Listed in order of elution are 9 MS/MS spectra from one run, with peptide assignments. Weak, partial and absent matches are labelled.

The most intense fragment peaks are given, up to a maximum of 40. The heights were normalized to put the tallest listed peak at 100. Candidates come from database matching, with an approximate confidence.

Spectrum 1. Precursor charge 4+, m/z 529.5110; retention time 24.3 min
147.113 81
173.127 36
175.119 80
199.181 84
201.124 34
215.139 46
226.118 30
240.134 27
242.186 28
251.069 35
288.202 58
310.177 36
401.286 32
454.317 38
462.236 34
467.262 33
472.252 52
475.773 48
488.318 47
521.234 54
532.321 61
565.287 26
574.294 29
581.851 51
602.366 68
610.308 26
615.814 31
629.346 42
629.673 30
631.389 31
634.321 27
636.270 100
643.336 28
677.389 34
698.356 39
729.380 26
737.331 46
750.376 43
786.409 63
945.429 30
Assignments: [(147.11, "y1"), (521.23, "y5"), (634.32, "y6"), (737.33, "y7"), (454.32, "b4"), (574.29, "b10^2+"), (565.29, "b10-H2O^2+"), (615.81, "b11-H2O^2+")]
Candidate: RALLPQHDESTQCLAACEK with an M+2 precursor 90% or LKETEDEHSSDLENSLIR 10%
Neutral mass: 2114.015 Da (M+2 peak)

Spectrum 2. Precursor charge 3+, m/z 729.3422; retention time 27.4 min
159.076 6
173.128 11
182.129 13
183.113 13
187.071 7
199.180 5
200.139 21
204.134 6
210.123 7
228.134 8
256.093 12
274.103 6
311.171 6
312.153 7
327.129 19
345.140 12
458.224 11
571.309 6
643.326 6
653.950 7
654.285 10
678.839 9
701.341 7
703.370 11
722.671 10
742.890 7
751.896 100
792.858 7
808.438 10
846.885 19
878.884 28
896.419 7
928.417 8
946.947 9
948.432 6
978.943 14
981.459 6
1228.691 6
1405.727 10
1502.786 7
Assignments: [(204.13, "y2"), (792.86, "y14^2+"), (878.88, "y16^2+"), (928.42, "y17^2+"), (978.94, "y18^2+"), (228.13, "b2"), (846.89, "y16-CH4SO^2+"), (896.42, "y17-CH4SO^2+"), (946.95, "y18-CH4SO^2+"), (210.12, "b2-H2O"), (311.17, "b3-H2O"), (312.15, "b3-NH3"), (200.14, "a2"), (722.67, "prec-H2O^3+"), (327.13, "NTE-H2O internal"), (345.14, "NTE internal")]
Candidate: QVTVGDCNTERPGFLDM[+15.9949]TGK with an M+2 precursor 60% or QVTVGDCNTERP[+15.9949]GFLDMTGK with an M+2 precursor 30%
Neutral mass: 2185.005 Da (M+2 peak)

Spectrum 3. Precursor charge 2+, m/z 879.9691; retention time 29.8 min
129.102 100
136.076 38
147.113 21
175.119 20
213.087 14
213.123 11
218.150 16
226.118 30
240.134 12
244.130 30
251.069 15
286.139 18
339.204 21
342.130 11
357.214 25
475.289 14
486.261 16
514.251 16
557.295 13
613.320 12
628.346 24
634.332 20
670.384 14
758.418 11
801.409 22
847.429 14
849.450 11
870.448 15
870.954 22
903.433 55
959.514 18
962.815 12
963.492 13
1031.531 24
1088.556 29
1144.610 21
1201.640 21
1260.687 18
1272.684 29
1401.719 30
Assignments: [(147.11, "y1"), (218.15, "y2"), (475.29, "y4"), (959.51, "y8"), (1088.56, "y9"), (1201.64, "y10"), (1272.68, "y11"), (1401.72, "y12"), (244.13, "b2"), (357.21, "b3"), (486.26, "b4"), (557.30, "b5"), (670.38, "b6"), (129.10, "y1-H2O"), (226.12, "b2-H2O"), (339.20, "b3-H2O"), (870.45, "prec-H2O^2+"), (870.95, "prec-NH3^2+")]
Candidate: DKIEALENELQKEAK with an M+1 precursor 99%
Matched intensity: 53%
Bond coverage: 9 of 14
Neutral mass: 1757.924 Da (M+1 peak)

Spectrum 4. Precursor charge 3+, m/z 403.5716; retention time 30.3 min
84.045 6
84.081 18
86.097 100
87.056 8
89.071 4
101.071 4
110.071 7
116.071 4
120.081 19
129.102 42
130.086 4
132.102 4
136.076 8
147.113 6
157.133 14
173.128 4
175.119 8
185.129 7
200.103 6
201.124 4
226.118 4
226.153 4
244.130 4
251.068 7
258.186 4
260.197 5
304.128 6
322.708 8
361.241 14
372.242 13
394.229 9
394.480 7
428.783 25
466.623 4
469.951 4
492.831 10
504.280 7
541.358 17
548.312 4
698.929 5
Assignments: [(132.10, "y1"), (260.20, "y2"), (548.31, "y10^2+"), (185.13, "b2"), (504.28, "y9-NH3^2+"), (157.13, "a2"), (84.05, "Imm-Q-NH3"), (84.08, "Imm-K-NH3"), (86.10, "Imm-L/I"), (101.07, "Imm-Q"), (110.07, "Imm-H")]
Candidate: LAQASHLLDKL 55%
Neutral mass: 1207.693 Da

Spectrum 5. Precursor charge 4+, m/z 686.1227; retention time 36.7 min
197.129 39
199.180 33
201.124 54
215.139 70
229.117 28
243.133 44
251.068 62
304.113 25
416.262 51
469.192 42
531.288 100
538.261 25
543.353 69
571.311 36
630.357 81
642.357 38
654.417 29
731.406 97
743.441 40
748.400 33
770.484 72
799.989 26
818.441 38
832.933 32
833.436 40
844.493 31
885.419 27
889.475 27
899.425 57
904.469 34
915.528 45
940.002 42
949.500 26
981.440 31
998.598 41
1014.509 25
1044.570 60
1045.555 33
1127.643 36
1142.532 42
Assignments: [(416.26, "y3"), (531.29, "y4"), (630.36, "y5"), (731.41, "y6"), (844.49, "y7"), (915.53, "y8"), (1044.57, "y9"), (743.44, "y13^2+"), (799.99, "y14^2+"), (571.31, "b5"), (642.36, "b6"), (1142.53, "b10"), (904.47, "b16-H2O^2+"), (940.00, "b17-H2O^2+"), (197.13, "LT-H2O internal"), (201.12, "LS internal"), (215.14, "LT internal"), (229.12, "DL internal"), (243.13, "LE internal")]
Candidate: KEALEAENQELLLSKEALTVDLQR with an M+1 precursor 98%
Matched intensity: 54%
Bond coverage: 11 of 23
Neutral mass: 2740.462 Da (M+1 peak)

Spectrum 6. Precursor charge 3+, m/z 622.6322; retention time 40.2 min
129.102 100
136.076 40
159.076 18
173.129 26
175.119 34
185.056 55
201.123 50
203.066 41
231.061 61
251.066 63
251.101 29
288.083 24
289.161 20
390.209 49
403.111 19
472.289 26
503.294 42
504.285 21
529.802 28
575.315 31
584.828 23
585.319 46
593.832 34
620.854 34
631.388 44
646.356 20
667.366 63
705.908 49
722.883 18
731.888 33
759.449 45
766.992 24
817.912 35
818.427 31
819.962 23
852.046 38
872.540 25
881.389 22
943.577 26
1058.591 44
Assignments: [(175.12, "y1"), (289.16, "y3"), (390.21, "y4"), (503.29, "y5"), (631.39, "y6"), (759.45, "y7"), (872.54, "y8"), (943.58, "y9"), (472.29, "y9^2+"), (1058.59, "y10"), (529.80, "y10^2+"), (593.83, "y11^2+"), (667.37, "y12^2+"), (731.89, "y13^2+"), (817.91, "y15^2+"), (231.06, "b2"), (288.08, "b3"), (403.11, "b4"), (584.83, "y11-H2O^2+"), (585.32, "y11-NH3^2+"), (722.88, "y13-H2O^2+"), (203.07, "a2"), (159.08, "TG internal")]
Candidate: DDGDEFQDALQKITGGR with an M+1 precursor 99%
Matched intensity: 55%
Bond coverage: 14 of 16
Neutral mass: 1864.875 Da (M+1 peak)

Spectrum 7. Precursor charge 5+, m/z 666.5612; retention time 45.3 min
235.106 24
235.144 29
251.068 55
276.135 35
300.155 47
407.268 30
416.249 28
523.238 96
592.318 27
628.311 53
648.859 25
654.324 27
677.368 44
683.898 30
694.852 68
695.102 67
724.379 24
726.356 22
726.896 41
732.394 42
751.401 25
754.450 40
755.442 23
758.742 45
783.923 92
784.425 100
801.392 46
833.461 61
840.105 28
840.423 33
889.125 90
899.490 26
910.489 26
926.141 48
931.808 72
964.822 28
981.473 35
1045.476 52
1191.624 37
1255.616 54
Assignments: [(654.32, "y6"), (801.39, "y7"), (1045.48, "y9"), (523.24, "y9^2+"), (1255.62, "y11"), (628.31, "y11^2+"), (899.49, "b7"), (592.32, "b10^2+"), (648.86, "b11^2+"), (677.37, "b12^2+"), (726.90, "b13^2+"), (783.92, "b14^2+"), (833.46, "b15^2+"), (1191.62, "y11-CH4SO"), (407.27, "VPIP internal"), (784.43, "b14^2+ iso1")]
Candidate: KYQHKVDVGQIGVNVPIPVPLPM[Oxidation]FSFTGSR with an M+2 precursor 85%
Matched intensity: 46%
Bond coverage: 11 of 29
Neutral mass: 3327.770 Da (M+2 peak)

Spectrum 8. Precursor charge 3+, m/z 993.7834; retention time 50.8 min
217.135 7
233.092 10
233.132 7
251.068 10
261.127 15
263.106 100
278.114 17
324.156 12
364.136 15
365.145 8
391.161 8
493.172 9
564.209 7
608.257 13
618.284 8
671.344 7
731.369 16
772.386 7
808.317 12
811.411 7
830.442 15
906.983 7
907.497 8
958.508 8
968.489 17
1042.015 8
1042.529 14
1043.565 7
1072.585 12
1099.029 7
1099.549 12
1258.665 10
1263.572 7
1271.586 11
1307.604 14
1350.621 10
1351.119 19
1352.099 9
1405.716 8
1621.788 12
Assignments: [(618.28, "y5"), (731.37, "y6"), (830.44, "y7"), (1072.59, "y9"), (1258.67, "y10"), (1405.72, "y11"), (1621.79, "y13"), (811.41, "y13^2+"), (968.49, "y16^2+"), (1042.02, "y17^2+"), (1099.03, "y18^2+"), (1271.59, "y21^2+"), (1350.62, "y23^2+"), (278.11, "b2"), (365.15, "b3"), (1351.12, "y23^2+ iso1")]
Candidate: YNSADDDNFSQVTDFWNKVLNEAER with an M+2 precursor 98%
Matched intensity: 36%
Bond coverage: 13 of 24
Neutral mass: 2978.328 Da (M+2 peak)

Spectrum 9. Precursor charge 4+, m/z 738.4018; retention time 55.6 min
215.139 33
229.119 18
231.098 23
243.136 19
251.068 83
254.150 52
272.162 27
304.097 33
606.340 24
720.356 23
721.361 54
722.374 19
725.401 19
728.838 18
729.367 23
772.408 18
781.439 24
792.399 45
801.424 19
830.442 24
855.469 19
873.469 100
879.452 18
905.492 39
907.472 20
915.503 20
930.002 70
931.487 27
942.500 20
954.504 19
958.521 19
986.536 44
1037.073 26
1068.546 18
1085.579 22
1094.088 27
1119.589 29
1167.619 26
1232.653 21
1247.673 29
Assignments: [(606.34, "y5"), (721.36, "y6"), (792.40, "y7"), (905.49, "y8"), (1119.59, "y10"), (1247.67, "y11"), (873.47, "y16^2+"), (930.00, "y17^2+"), (986.54, "y18^2+"), (1037.07, "y19^2+"), (1094.09, "y20^2+"), (1167.62, "y21^2+"), (272.16, "b3"), (915.50, "b17^2+"), (1085.58, "y20-NH3^2+"), (254.15, "b3-H2O"), (215.14, "LT internal"), (231.10, "TE internal")]
Candidate: LSALTEFNTLLGEQAIKDVIADCVTKR with an M+2 precursor 90%
Neutral mass: 2949.578 Da (M+2 peak)

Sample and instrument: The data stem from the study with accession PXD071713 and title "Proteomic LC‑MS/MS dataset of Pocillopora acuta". Material from Pocillopora acuta was analysed. Conditions of this sample: material: whole larvae (pool of 10); time: planula larva. Enzyme used for proteolysis: trypsin. Acquired on Q Exactive HF with HCD.